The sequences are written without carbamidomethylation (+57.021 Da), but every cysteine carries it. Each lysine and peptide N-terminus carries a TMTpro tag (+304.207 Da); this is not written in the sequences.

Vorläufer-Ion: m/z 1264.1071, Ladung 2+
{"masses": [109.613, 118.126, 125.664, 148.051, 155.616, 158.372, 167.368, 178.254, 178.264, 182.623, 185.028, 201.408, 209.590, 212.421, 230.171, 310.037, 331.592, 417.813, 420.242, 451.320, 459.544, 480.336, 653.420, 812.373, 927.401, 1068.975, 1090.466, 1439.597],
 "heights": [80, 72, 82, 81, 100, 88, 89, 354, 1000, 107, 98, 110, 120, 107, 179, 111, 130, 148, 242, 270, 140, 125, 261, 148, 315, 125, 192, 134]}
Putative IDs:
* DYNDDYYEESYLTTK (90%)
Monoisotopic mass: 2526.1935 Da
Intensity explained: 28%
Bond coverage: 6 of 14
From protein: Emerin (Emd, O08579)
Fragment assignments: 420.242 [b1], 451.320 [y1], 653.420 [y3], 812.373 [b4], 927.401 [b5], 1090.466 [b6]

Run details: Sample: Mus musculus. Sample conditions: material: heart. The digesting enzyme was trypsin. Mass spectrometer Orbitrap Fusion Lumos, fragmentation HCD.